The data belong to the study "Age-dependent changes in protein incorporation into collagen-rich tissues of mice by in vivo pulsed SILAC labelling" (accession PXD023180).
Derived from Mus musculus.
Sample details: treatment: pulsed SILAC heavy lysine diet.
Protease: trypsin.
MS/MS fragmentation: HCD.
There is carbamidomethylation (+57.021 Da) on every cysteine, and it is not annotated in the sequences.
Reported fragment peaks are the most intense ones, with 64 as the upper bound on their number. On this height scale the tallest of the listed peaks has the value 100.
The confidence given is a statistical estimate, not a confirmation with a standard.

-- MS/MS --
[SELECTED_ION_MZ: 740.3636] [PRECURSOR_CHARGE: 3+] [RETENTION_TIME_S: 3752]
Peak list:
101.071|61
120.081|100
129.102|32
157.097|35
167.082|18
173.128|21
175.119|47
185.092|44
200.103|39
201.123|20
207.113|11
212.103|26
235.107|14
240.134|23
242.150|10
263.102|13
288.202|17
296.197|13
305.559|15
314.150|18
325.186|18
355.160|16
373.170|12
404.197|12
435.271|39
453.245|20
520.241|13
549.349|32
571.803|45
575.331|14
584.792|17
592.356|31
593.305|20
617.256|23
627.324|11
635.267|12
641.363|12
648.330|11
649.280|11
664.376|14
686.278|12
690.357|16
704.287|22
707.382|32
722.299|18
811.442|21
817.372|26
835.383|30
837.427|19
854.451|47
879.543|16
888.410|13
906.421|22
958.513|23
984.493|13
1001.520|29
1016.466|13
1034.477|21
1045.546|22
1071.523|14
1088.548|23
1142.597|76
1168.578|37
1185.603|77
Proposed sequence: EKDFDSLAQPSFFDR[+0.9840]FIR
Est. probability: 90%
PTMs: citrullination on R15; Calculated mass: 2218.0695 Da; Precursor mass error: -0.2 ppm; Share of listed intensity explained: 71%; Backbone bonds with an ion: 15 of 17; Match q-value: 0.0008; Protein match: Collagen alpha-2(VI) chain (Col6a2, Q02788); Residues: 1014-1031; Neutral mass: 2218.069 Da
Peak assignments: {"imm. F": 120.081, "y9": 1185.603, "imm. Q": 101.071, "y1": 175.119, "y6": 854.451, "PS internal": 185.092, "AQ internal": 200.103, "y3": 435.271, "y9-NH3": 1168.578, "PS-CO internal": 157.097, "y5": 707.382, "y4": 592.356, "b7": 835.383, "y7": 1001.520, "b7-H2O": 817.372, "b2-H2O": 240.134, "y8": 1088.548, "b5-H2O": 617.256, "b8": 906.421, "b6-H2O": 704.287, "SL-CO internal": 173.128, "b9": 1034.477, "y9²⁺": 593.305, "SL internal": 201.123, "y6-NH3": 837.427, "b6": 722.299, "PS-H2O internal": 167.082, "y2": 288.202, "y9-NH3²⁺": 584.792, "b3-H2O": 355.160, "y5-NH3": 690.357, "y4-NH3": 575.331, "SF internal": 235.107, "y8-NH3": 1071.523, "y7-NH3": 984.493, "DF internal": 263.102, "b9-H2O": 1016.466, "b8-H2O": 888.410, "b4": 520.241, "b3": 373.170, "b5": 635.267, "y10-H2O²⁺": 648.330, "SF-CO internal": 207.113}